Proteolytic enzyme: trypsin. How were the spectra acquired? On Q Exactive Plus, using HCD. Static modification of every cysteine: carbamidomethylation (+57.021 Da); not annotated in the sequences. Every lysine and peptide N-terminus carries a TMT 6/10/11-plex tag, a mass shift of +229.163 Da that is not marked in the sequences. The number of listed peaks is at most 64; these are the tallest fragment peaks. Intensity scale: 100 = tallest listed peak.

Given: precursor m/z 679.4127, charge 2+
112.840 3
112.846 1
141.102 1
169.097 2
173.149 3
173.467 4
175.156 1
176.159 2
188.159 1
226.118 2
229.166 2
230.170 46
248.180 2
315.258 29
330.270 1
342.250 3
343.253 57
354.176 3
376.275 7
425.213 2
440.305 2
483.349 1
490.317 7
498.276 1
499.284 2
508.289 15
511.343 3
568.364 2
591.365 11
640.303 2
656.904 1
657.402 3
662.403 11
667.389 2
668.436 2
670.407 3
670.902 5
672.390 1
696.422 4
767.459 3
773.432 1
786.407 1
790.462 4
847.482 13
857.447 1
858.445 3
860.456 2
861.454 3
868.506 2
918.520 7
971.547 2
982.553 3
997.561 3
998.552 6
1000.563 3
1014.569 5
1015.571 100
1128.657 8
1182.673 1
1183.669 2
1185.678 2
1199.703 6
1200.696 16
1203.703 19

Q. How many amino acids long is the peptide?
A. Residues: 9.

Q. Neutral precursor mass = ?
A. Using (m/z − 1.00728) × 2, the mass is 1356.811 Da.

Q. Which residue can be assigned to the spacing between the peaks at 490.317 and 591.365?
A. Gap 101.048: threonine (T), residue mass 101.048.

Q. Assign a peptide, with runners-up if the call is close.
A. LPAGQATNK
Confidence: confident

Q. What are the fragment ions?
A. internal PA-CO 141.10, internal PA 169.10, internal PAG 226.12, cleaved tag 230.17, a1 315.26, b1 343.25, internal PAGQ 354.18, y1 376.28, internal PAGQA 425.21, b2 440.31, a3 483.35, y2 490.32, y8-H2O 2+ 499.28, y8 2+ 508.29, b3 511.34, b4 568.36, y3 591.37, y4 662.40, prec-H2O 2+ 670.41, prec-NH3 2+ 670.90, b5 696.42, b6 767.46, y5-NH3 773.43, y5 790.46, y6 847.48, b7 868.51, y7 918.52, b8 982.55, y8-H2O 997.56, y8-NH3 998.55, y8 1015.57